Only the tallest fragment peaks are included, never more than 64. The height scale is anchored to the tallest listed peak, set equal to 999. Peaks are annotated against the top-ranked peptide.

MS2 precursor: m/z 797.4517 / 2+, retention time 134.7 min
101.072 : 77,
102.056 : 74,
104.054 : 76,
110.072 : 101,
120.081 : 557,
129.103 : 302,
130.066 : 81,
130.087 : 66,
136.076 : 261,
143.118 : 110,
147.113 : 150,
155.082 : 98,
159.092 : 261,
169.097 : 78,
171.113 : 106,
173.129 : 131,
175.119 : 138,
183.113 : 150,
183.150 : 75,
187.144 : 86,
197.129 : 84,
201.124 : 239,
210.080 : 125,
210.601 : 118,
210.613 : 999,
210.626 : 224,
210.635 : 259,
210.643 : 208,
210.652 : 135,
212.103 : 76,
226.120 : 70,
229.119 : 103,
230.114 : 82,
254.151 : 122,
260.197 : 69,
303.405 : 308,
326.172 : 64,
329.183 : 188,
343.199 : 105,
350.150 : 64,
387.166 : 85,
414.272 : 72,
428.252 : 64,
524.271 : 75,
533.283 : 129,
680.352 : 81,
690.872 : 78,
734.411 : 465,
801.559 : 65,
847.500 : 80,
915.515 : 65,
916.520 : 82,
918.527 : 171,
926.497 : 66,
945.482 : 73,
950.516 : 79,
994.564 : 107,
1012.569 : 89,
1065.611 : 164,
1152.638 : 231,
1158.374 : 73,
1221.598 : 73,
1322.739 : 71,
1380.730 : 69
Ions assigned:
m/z 147.113: y1
m/z 524.271: y4
m/z 734.411: y6
m/z 847.500: y7
m/z 918.527: y8
m/z 1065.611: y9
m/z 1152.638: y10
m/z 1322.739: y12
m/z 201.124: b2
m/z 329.183: b4
m/z 129.103: y1-H2O
m/z 130.087: y1-NH3
m/z 183.113: b2-H2O
m/z 254.151: b3-H2O
m/z 173.129: a2
m/z 212.103: internal-TAG-H2O
m/z 230.114: internal-TAG
m/z 326.172: internal-PID
m/z 343.199: internal-TAGI
m/z 120.081: F immonium
m/z 136.076: Y immonium
Potential peptides: {"VTAGISFAIPIDYVK": 0.99}
Modifications: none
Monoisotopic mass: 1592.8814 Da
Matched intensity: 41%
Source protein: Serine protease HTRA2, mitochondrial (HtrA2, Q9VFJ3)
Location: 285-299
Protein's organism: Drosophila melanogaster
Order not shown by the fragments: V1-T2, P10-I11, D12-V14

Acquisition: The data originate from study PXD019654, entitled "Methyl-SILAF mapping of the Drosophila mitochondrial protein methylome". The specimen is from Drosophila melanogaster. Protease: trypsin. Precursor fragmentation: HCD.